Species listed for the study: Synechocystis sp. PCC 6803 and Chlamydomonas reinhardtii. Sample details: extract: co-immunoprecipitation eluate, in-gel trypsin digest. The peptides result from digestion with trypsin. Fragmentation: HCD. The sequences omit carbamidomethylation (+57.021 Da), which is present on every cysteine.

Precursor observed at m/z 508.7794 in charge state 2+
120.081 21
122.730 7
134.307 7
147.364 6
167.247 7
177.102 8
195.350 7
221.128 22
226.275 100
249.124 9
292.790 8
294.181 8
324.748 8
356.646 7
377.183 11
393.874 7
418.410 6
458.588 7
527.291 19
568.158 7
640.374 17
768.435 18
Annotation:
m/z 527.291: y5
m/z 640.374: y6 +L
m/z 768.435: y7 +Q
m/z 249.124: b2 +TF
m/z 377.183: b3 +Q
m/z 221.128: a2
m/z 120.081: F immonium
Peptide: TFQLPTGPR (0.90)
Modified residues: none | Molecular formula: C46H73N13O13 | Mass error: -0.8 ppm | From protein: Peptidase M48 domain-containing protein (CHLRE_06g306650v5, A0A2K3DRD8) | Location: 199-207 | Organism: Chlamydomonas reinhardtii | Observed mass: 1015.544 Da | Order not shown by the fragments: T1-F2, P5-R9